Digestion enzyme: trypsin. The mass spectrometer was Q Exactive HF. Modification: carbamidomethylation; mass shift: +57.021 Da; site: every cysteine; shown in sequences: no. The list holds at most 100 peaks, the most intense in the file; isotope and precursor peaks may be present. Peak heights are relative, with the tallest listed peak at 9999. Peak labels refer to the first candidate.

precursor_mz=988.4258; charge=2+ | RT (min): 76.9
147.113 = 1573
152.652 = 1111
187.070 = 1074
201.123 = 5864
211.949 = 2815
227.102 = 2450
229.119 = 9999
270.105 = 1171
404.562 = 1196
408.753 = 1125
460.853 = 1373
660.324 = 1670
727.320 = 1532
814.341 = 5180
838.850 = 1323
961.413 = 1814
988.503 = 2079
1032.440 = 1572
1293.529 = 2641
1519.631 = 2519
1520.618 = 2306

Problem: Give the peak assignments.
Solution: 147.113 is y1 | 814.341 is y6 | 961.413 is y7 | 1032.440 is y8 | 1293.529 is y10 | 1519.631 is y12 | 229.119 is b2 | 201.123 is a2 | 227.102 is int PE

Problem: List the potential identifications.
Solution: VEIDPETCAFSCYQEK
Confidence: 0.99
Next best: none in contention

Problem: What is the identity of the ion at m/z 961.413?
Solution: The signal at m/z 961.413 corresponds to y7, namely the last 7 residues (FSCYQEK), charge 1+.